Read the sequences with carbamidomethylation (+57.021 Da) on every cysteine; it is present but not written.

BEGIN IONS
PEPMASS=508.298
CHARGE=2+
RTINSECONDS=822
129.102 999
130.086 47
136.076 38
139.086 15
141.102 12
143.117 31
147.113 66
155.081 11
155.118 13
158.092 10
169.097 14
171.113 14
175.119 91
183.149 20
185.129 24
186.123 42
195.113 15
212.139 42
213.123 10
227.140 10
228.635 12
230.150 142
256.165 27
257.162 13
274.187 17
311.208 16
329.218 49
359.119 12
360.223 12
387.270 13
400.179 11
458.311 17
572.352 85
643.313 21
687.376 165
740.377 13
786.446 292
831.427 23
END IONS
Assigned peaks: 175.119 y1 +R, 274.187 y2 +V, 387.270 y3 +I, 458.311 y4 +A, 572.352 y5 +N, 687.376 y6 +D, 786.446 y7 +V, 230.150 b2 +TK, 329.218 b3 +V, 158.092 y1-NH3, 257.162 y2-NH3, 212.139 b2-H2O, 213.123 b2-NH3, 311.208 b3-H2O, 400.179 int VDNA
Rank 1: TKVDNAIVR (0.99)
Chemical formula: C43H78N14O14
Explained intensity: 40%
Bond coverage: 7 of 8
Order taken from the database: T1-K2

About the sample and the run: Protease used: trypsin. Fragmentation was carried out by HCD, with Q Exactive HF as the instrument.